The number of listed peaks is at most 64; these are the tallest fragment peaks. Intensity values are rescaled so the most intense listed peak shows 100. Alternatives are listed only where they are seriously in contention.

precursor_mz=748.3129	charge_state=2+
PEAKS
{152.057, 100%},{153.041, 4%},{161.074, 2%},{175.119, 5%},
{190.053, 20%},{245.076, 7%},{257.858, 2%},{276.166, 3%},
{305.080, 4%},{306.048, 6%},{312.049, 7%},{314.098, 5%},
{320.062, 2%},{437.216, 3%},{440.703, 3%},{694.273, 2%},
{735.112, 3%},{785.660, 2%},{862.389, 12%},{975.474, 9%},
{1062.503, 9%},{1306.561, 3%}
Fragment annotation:
190.05 b(1)
862.39 y(7)
975.47 y(8)
1062.50 y(9)
175.12 y(1)
305.08 b(2)
276.17 y(2)
ID: [Acetyl]-M[Oxidation]DESIDDVQETR 99%
Modified residues: acetylation on the N-terminus and oxidation on M1; Precursor error: -2.1 ppm; Intensity explained: 29%; Neutral mass: 1494.611 Da

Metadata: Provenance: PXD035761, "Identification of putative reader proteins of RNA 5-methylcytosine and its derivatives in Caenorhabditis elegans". Derived from Caenorhabditis elegans. Sample details: material: whole worm lysate, RNA bait pulldown; time: gravid adult; medium: NGM plates with E. coli HB101. Digestion of the proteins employed trypsin. MS instrument: Q Exactive. The software merged each recognised isotope cluster into one peak at charge 1.